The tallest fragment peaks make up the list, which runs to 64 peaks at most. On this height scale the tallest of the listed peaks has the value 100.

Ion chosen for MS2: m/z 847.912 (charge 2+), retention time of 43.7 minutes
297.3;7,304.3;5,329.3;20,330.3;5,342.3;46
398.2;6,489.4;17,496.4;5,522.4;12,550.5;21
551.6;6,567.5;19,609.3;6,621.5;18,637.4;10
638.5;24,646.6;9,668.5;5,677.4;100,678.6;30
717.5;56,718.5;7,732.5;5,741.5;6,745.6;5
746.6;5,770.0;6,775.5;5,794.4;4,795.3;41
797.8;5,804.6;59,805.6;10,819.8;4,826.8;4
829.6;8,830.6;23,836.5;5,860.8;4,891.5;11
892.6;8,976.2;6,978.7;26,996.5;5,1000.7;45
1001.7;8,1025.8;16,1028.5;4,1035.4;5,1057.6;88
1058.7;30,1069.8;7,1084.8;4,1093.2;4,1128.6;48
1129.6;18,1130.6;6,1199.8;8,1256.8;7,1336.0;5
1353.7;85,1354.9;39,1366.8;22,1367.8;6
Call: [Carbamidomethyl]-VGQPGAAGPVSPMC[Carbamidomethyl]PGR
Match probability: 85%
Competing matches: other, probability 15%
Formula: C70H115N23O22S2; Theoretical neutral mass: 1693.8028 Da; Intensity explained: 77%; Cleavages seen: 12 of 16; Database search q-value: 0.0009; Source protein: Alpha-2-HS-glycoprotein (Ahsg, P29699); Location: 323-339; Precursor neutral mass: 1693.809 Da; Residues whose order the peaks leave open: P9-V10, P12-M13, P15-R17
Peaks accounted for: 329.3 [y3], 342.3 [b3], 489.4 [y4], 496.4 [b5], 550.5 [b6-NH3], 551.6 [b6-NH3 iso1], 567.5 [b6], 621.5 [b7-NH3], 638.5 [b7], 668.5 [y14-H2O++], 677.4 [y14++], 717.5 [y6], 718.5 [y6 iso1], 741.5 [y15++], 770.0 [y16++], 775.5 [b9-NH3], 804.6 [y7], 805.6 [y7 iso1], 891.5 [b10], 892.6 [b10 iso1], 978.7 [b11], 1000.7 [y9], 1001.7 [y9 iso1], 1057.6 [y10], 1058.7 [y10 iso1], 1128.6 [y11], 1129.6 [y11 iso1], 1199.8 [y12], 1256.8 [y13], 1353.7 [y14], 1354.9 [y14 iso1], 1366.8 [b14], 1367.8 [b14 iso1]

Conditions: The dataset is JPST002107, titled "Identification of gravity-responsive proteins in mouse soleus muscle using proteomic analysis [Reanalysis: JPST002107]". The sample analysed here came from Mus musculus. Proteolysis: trypsin. Instrument and fragmentation method: LTQ Orbitrap Elite, CID. Low-resolution MS/MS; allow 0.5 m/z on fragment masses.